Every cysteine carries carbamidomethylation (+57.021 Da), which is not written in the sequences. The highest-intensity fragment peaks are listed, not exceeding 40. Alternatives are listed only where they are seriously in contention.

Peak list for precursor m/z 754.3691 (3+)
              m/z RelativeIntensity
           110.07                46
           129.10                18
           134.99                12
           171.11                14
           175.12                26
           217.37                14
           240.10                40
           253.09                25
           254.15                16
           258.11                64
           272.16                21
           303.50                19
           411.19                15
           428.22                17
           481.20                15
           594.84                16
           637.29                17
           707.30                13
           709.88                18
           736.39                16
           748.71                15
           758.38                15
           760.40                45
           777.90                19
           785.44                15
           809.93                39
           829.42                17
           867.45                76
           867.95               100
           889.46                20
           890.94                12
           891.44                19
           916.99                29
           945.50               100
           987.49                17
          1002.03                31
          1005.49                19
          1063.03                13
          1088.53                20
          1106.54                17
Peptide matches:
  HDDLPEPAFHNVGSIEGAVEK | 90%
Mods: none; Theoretical neutral mass: 2260.0760 Da; Precursor error: +4.2 ppm; Matched intensity: 19%; Bonds covered: 5 of 20; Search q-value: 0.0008; Precursor neutral mass: 2260.085 Da; Stretches of unproven order: H1-D2, D3-L4, P5-E6, P7-N11, G13-K21
Marked peaks: 110.07 Imm-H; 129.10 y1-H2O; 253.09 b2; 481.20 b4; 637.29 b11(2+); 707.30 b6; 777.90 y15(2+); 889.46 y9; 890.94 y17(2+); 891.44 y17(2+) iso1

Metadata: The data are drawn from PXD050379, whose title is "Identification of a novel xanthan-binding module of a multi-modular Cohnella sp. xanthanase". Source organism: Cohnella sp. Sample details: strain: 56 VKM B-36720; genome: JAZDQE000000000; material: culture supernatant (secretome); extract: in-gel tryptic digest. Peptides were generated by digestion with trypsin. Measured on Q Exactive HF (HCD).